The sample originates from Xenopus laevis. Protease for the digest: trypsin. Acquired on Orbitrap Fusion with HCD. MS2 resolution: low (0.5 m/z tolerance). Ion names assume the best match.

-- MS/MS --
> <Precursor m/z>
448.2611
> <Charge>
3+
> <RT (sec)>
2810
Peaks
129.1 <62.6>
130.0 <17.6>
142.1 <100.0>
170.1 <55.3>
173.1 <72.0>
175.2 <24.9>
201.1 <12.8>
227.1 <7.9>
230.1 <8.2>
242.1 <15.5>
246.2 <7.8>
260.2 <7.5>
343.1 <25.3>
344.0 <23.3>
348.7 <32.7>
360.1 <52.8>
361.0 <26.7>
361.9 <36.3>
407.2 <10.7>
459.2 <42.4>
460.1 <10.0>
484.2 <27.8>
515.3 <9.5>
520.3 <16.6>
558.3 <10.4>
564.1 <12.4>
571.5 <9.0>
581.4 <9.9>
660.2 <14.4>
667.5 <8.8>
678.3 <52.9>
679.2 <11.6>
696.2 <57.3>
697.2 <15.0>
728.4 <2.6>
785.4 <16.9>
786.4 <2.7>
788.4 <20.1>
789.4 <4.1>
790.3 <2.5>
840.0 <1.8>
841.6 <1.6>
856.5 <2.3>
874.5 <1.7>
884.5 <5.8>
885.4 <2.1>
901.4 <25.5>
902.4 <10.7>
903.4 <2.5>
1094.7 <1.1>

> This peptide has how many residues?
Length: 12 residues.

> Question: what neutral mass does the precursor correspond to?
1341.761 Da; that is (m/z − 1.00728) times 3.

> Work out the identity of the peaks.
y_1 175.2
y_2 246.2
y_3 360.1
y_4 459.2
y_4^2 230.1
y_5 558.3
y_7 788.4
y_8 901.4
y_9^2 515.3
b_2 201.1
b_7 785.4
b_8 884.5
y_3-17 343.1
a_2 173.1
a_8 856.5
y_4 iso1 460.1
b_7 iso1 786.4
y_7 iso1 789.4
b_8 iso1 885.4
y_8 iso1 902.4

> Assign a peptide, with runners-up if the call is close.
SILKIDDVVNAR
Probability: 99%

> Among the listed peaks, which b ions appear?
b2, b7 and b8.

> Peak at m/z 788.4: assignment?
The peak at m/z 788.4 belongs to y_7, i.e. the last 7 residues (DDVVNAR), charge 1+.

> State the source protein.
T-complex protein 1 subunit delta (cct4.L, Q6GN66), residues 528 to 539.

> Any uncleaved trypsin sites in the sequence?
1 skipped, after K4.